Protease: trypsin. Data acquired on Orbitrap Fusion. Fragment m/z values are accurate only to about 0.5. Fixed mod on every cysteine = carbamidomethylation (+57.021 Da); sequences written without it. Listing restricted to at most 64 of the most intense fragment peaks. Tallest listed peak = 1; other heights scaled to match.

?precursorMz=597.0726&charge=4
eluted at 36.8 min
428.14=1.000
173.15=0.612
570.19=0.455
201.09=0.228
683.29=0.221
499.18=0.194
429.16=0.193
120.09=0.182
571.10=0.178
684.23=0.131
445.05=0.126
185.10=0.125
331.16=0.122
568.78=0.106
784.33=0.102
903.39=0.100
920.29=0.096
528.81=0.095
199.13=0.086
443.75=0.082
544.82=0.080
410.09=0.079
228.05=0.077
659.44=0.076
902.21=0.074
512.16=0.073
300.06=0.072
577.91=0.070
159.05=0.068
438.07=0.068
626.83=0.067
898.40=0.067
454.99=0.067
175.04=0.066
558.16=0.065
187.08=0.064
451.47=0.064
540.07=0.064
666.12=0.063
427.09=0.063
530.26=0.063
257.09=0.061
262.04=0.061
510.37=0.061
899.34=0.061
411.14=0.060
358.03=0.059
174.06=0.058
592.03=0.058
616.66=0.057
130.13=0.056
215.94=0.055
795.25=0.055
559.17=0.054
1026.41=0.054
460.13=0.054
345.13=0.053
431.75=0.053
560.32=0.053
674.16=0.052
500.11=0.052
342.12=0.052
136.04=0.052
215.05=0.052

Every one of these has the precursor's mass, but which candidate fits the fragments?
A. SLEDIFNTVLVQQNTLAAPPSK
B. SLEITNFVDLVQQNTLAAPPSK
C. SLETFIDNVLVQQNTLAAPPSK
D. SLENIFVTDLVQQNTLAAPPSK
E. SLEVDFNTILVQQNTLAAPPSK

Selected: A, SLEDIFNTVLVQQNTLAAPPSK.

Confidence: confident
Peaks accounted for: 331.16 [y3], 428.14 [y4], 499.18 [y5], 570.19 [y6], 683.29 [y7], 342.12 [y7++], 784.33 [y8], 898.40 [y9], 1026.41 [y10], 577.91 [y11++], 201.09 [b2], 445.05 [b4], 558.16 [b5], 920.29 [b8], 568.78 [y11-H2O++], 427.09 [b4-H2O], 903.39 [b8-NH3], 173.15 [a2], 120.09 [imm. F], 429.16 [y4 iso1], 500.11 [y5 iso1], 571.10 [y6 iso1]